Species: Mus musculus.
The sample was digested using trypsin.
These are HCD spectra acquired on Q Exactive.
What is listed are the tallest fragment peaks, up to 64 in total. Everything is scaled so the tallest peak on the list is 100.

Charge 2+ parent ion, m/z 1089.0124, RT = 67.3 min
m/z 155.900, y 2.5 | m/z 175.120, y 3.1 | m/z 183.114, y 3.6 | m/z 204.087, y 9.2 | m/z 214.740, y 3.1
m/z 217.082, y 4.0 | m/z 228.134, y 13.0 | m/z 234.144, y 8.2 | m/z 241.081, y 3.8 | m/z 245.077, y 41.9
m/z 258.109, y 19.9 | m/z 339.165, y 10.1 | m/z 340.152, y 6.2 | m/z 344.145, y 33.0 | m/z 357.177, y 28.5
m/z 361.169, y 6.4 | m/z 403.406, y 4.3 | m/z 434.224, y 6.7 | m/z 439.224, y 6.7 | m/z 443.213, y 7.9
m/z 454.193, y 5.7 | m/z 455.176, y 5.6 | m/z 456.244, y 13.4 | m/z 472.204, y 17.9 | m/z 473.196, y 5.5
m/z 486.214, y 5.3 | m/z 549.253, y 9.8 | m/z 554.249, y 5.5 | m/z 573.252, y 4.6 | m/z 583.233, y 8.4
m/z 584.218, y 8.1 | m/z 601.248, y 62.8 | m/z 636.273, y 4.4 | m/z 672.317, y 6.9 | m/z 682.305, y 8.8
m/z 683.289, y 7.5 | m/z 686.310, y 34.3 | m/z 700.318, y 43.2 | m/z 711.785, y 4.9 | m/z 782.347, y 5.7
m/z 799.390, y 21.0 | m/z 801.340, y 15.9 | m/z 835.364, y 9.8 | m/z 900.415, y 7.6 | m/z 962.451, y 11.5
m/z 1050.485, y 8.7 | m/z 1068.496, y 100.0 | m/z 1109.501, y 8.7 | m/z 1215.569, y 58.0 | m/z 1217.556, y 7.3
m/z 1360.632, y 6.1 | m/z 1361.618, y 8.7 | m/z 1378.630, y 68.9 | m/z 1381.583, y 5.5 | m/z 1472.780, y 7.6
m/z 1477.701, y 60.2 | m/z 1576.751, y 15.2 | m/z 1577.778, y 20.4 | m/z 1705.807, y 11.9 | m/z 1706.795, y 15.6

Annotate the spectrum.
217.082: a2, 228.134: int VQ, 234.144: y2, 245.077: b2, 258.109: int QE, 339.165: int EVQ-H2O, 344.145: b3, 357.177: int EVQ, 434.224: y4, 454.193: b4-H2O, 455.176: b4-NH3, 456.244: int VQEV, 472.204: b4, 549.253: y5, 573.252: a5, 583.233: b5-H2O, 584.218: b5-NH3, 601.248: b5, 672.317: a6, 682.305: b6-H2O, 683.289: b6-NH3, 686.310: y6, 700.318: b6, 782.347: b7-NH3, 799.390: b7, 801.340: y7, 900.415: y8, 962.451: b8, 1050.485: y10-H2O, 1068.496: y10, 1109.501: b9, 1215.569: y11, 1360.632: y12-H2O, 1361.618: y12-NH3, 1378.630: y12, 1477.701: y13, 1576.751: y14, 1705.807: y15, 1706.795: y15 isotope

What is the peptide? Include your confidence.
DEVQEVVYFPAVDHDAESK [99%]

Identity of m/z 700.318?
Peak at m/z 700.318, assigned b6: the first 6 residues (DEVQEV), charge 1+.

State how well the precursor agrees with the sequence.
m/z calculated: 1089.0053. Resulting error: +6.5 ppm.

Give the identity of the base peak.
The identity of the m/z 1068.496 peak is y10: the last 10 residues (PAVDHDAESK), charge 1+.

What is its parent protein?
Secernin-1 (Scrn1, Q9CZC8), residues 33 to 51.